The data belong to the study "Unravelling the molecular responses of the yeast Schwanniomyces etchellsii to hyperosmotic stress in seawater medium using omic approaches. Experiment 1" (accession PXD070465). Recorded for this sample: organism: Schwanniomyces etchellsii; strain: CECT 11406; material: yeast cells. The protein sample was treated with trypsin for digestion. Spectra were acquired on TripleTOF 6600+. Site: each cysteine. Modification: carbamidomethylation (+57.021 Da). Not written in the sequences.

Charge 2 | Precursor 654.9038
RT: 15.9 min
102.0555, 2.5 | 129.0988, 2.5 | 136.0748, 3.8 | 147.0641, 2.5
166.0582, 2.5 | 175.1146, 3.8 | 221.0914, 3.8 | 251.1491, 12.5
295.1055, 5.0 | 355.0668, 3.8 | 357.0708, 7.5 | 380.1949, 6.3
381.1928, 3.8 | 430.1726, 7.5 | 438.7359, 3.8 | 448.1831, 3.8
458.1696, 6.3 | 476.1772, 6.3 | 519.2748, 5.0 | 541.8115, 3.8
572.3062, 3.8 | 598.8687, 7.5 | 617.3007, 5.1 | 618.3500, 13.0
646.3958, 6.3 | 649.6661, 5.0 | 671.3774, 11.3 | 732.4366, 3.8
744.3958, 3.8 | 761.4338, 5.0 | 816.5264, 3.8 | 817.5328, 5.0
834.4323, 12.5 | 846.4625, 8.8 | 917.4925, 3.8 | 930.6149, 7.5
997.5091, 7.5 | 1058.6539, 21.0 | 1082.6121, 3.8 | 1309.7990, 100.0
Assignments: y7 (816.5264), y9 +EL (1058.6539), b2 +IH (251.1491), b3 +E (380.1949), precursor-NH3 2+ (646.3958), Imm-E (102.0555)
Assignment: IHELTSLIVKR (90%)
Modified residues: none; Elemental formula: C59H105N17O16; Theoretical neutral mass: 1307.7925 Da; Mass error: +0.4 ppm; Intensity explained: 16%; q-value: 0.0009